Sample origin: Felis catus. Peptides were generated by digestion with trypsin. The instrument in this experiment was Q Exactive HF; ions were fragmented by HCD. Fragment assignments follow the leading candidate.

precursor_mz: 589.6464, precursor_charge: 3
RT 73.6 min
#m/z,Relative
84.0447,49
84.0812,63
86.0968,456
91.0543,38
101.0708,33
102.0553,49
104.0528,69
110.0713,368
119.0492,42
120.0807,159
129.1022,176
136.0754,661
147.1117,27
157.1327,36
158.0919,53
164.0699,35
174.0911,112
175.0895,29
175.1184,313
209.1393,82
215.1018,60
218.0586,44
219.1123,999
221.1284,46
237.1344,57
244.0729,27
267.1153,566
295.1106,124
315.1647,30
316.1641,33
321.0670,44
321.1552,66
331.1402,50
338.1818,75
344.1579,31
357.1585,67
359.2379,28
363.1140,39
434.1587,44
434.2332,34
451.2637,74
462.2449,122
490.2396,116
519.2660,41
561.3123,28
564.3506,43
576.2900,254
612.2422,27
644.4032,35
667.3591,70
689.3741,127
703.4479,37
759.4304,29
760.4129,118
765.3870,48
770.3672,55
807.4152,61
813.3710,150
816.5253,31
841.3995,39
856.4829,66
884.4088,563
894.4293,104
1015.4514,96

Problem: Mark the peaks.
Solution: imm. E-H2O = 84.0447, imm. L/I = 86.0968, imm. Q = 101.0708, imm. E = 102.0553, imm. H = 110.0713, y1-NH3 = 158.0919, y1 = 175.1184, int. LGC[Carbamidomethyl] = 331.1402, int. TVH = 338.1818, y3 = 359.2379, b4 = 451.2637, y4 = 519.2660, y5 = 576.2900, y6 = 689.3741, y7 = 760.4129, b7 = 765.3870, b8 = 894.4293

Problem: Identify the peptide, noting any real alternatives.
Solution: {"LTVHEGQELALGC[Carbamidomethyl]LAR": "almost certain, 99%"}

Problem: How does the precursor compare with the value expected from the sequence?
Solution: The deviation from the calculated m/z of 589.6454 is +1.6 ppm.

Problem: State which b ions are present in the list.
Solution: b4, b7 and b8.

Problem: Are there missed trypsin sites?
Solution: None present.

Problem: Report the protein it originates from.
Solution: Ig-like domain-containing protein (IGSF8, A0ABI7WWK5), residues 191 to 206.